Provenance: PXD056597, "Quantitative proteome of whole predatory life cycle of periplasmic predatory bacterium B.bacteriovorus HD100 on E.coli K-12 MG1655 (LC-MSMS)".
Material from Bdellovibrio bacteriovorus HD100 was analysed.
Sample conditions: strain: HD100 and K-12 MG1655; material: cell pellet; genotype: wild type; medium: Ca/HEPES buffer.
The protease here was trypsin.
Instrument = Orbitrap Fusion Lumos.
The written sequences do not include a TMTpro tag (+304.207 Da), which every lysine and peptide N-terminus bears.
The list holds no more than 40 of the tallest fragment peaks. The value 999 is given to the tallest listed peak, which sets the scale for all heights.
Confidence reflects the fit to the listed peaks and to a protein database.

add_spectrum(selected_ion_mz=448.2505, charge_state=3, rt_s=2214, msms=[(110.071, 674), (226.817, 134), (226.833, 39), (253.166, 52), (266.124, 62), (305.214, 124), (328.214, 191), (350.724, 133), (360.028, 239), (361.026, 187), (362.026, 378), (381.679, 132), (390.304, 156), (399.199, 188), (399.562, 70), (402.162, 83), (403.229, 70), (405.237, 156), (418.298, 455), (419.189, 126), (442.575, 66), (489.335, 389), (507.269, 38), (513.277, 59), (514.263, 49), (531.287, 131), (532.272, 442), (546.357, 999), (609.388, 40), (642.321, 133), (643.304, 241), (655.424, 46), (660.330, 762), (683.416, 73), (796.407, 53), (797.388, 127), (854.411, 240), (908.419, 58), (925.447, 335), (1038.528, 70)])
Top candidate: LAGHQLRDE
Estimated confidence: 0.99
Alternatives: nothing close
PTMs: only the fixed ones
Formula: C51[13C]7H96N16[15N]2O18
Theoretical neutral mass: 1341.7326 Da
Precursor mass error: -2.1 ppm
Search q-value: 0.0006
From protein: Nod factor export ATP-binding protein I (nodI, Q6MRE9)
Taxon: Bdellovibrio bacteriovorus
Measured neutral mass: 1341.730 Da
Peak identities:
419.189: y3
532.272: y4
660.330: y5
797.388: y6
399.199: y6^2
854.411: y7
925.447: y8
418.298: b1
489.335: b2
546.357: b3
683.416: b4
402.162: y3-NH3
514.263: y4-H2O
642.321: y5-H2O
643.304: y5-NH3
908.419: y8-NH3
390.304: a1
655.424: a4
442.575: precursor-NH3^3
266.124: internal-HQ
513.277: internal-QLRD
110.071: imm. H
305.214: intact tag